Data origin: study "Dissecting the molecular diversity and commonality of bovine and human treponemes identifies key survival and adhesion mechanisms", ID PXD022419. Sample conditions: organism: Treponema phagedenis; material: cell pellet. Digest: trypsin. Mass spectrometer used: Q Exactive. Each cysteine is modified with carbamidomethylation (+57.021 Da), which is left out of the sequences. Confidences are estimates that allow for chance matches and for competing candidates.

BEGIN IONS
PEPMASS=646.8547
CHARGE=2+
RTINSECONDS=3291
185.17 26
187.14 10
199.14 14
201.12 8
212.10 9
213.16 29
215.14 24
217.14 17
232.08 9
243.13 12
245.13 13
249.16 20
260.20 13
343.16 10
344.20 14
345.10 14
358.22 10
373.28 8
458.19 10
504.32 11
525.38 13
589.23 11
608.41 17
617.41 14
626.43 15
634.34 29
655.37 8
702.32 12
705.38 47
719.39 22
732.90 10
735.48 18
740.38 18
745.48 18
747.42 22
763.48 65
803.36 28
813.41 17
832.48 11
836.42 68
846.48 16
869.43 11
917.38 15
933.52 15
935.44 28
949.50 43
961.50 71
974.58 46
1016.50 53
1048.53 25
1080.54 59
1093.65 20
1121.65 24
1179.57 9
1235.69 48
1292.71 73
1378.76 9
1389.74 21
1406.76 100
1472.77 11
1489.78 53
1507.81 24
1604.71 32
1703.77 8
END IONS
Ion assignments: y2 +IK (260.20); y6 (634.34); y7 +A (705.38); y8 +M (836.42); y9 +L (949.50); y10 +M (1080.54); b2 +LV (213.16); b3 +M (344.20); a2 (185.17)
Candidates, best first:
1. LVMLMAGETSIK (0.40)
2. IVMLMAGETSIK (0.40)
3. IVMIMAGETSIK (0.15)
Mass alone cannot separate the I and L versions.
Measured neutral mass: 1291.695 Da